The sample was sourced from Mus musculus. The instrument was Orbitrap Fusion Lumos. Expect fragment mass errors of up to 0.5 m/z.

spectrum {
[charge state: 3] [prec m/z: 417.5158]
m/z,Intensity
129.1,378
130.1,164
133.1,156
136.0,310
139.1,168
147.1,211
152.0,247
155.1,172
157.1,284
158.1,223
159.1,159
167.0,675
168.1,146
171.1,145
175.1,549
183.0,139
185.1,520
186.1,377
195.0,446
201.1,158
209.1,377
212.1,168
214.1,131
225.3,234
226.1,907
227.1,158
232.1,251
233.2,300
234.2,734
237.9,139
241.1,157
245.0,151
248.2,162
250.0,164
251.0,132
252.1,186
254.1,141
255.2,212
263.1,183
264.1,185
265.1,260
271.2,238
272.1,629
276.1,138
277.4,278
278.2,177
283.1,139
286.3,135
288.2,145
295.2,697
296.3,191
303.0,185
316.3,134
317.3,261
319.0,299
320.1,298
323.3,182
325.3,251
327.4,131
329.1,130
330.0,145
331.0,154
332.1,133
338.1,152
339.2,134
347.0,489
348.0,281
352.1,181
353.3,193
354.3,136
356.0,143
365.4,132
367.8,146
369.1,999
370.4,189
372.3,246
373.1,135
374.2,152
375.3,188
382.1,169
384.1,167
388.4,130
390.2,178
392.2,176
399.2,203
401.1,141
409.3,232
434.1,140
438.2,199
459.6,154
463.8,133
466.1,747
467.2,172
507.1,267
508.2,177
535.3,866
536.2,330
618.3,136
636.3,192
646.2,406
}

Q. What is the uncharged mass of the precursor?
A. 1249.526 Da = 3 × (m/z − 1.00728).

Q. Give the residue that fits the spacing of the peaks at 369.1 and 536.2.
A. The peaks are 167.1 apart, matching serine (S) with phosphorylation with residue mass 167.0.

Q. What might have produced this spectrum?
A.
1. KPS(ph)PQPS(ph)PPR, probability 0.99

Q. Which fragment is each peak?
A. {"y1": 175.1, "y3^2": 185.1, "b2": 226.1, "y2": 272.1, "b3-H3PO4": 295.2, "y5^2": 317.3, "y3": 369.1, "b4-H3PO4": 392.2, "y4-H3PO4": 438.2, "y4": 536.2, "b5": 618.3}